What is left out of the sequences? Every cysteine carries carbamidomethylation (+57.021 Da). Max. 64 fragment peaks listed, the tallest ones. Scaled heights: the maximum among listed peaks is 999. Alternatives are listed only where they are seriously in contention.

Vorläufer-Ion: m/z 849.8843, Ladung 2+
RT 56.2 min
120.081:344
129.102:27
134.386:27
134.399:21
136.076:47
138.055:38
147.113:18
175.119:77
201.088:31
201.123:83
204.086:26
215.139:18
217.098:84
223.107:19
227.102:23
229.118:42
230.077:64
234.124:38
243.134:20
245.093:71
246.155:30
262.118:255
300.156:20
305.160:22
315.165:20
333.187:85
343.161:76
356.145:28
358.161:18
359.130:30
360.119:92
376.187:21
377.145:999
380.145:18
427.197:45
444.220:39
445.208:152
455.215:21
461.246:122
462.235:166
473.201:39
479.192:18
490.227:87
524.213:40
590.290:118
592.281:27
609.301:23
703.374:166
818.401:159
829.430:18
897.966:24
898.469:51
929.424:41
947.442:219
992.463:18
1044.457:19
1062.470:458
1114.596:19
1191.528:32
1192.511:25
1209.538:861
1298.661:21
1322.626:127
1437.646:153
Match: FNDIFDEDLEQSAR (0.99)
Modified residues: none
Formula: C73H107N19O28
Intensity explained: 84%
Bond coverage: 12 of 13
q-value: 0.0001
Organism: Psylliodes chrysocephalus
Peak labels: Imm-F (120.081), y1 (175.119), int(DI-CO) (201.123), int(LE-CO) (215.139), int(DI) (229.118), int(ND) (230.077), a2 (234.124), int(LE) (243.134), b2-NH3 (245.093), y2 (246.155), b2 (262.118), y3 (333.187), int(NDI) (343.161), int(EDL) (358.161), b3-NH3 (360.119), int(DIF) (376.187), b3 (377.145), y4-NH3 (444.220), y4 (461.246), a4 (462.235), b4-NH3 (473.201), b4 (490.227), y5 (590.290), y6 (703.374), y7 (818.401), y8-H2O (929.424), y8 (947.442), y9-H2O (1044.457), y9 (1062.470), y10-H2O (1191.528), y10-NH3 (1192.511), y10 (1209.538), y11 (1322.626), y12 (1437.646)

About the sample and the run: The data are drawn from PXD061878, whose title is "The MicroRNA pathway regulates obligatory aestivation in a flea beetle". The sample derives from Psylliodes chrysocephalus. The protease here was trypsin. Data were collected with HCD fragmentation on Q Exactive.